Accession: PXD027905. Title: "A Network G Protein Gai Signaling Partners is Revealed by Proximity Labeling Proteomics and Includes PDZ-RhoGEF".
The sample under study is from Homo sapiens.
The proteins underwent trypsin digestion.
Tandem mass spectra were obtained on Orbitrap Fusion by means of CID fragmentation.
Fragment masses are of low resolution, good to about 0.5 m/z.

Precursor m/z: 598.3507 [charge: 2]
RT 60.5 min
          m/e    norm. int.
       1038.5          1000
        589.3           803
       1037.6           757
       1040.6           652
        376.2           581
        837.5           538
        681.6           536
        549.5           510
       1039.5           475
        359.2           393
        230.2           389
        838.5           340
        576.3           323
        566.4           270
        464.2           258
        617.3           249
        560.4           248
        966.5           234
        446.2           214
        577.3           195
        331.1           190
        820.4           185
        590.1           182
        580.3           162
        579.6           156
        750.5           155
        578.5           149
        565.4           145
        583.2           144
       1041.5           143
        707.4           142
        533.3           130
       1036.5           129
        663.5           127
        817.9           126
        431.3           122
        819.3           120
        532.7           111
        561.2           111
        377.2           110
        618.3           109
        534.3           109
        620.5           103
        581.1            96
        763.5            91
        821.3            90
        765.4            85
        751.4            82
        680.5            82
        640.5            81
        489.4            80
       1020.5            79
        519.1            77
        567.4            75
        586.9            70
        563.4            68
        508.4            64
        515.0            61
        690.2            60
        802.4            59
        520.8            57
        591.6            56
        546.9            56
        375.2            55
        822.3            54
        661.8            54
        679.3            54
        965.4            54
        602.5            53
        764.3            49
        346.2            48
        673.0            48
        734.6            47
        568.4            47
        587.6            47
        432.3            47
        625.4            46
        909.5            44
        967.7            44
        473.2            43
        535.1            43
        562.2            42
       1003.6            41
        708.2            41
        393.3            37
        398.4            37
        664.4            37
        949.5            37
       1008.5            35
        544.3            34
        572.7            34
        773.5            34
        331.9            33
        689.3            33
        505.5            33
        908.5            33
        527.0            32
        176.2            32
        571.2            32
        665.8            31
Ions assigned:
331.1 → a1
359.2 → b1
376.2 → y1
377.2 → y1 13C
446.2 → b2
489.4 → y2
533.3 → b3
576.3 → y3
589.3 → precursor-18(2+)
663.5 → y4
664.4 → y4 13C
679.3 → a5
689.3 → b5-18
707.4 → b5
708.2 → b5 13C
750.5 → y5
751.4 → y5 13C
802.4 → b6-18
820.4 → b6
821.3 → b6 13C
837.5 → y6
838.5 → y6 13C
Possible peptides:
1. (+229.16)-ESSSSLK(+229.16) - 0.99
Modified residues: a TMT 6/10/11-plex tag on the N-terminus and a TMT 6/10/11-plex tag on K7
Calculated monoisotopic mass: 1194.6862 Da
Precursor mass error: +0.6 ppm
Share of listed intensity explained: 31%
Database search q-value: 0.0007
Measured neutral mass: 1194.687 Da
Order not fixed by the main ion series: none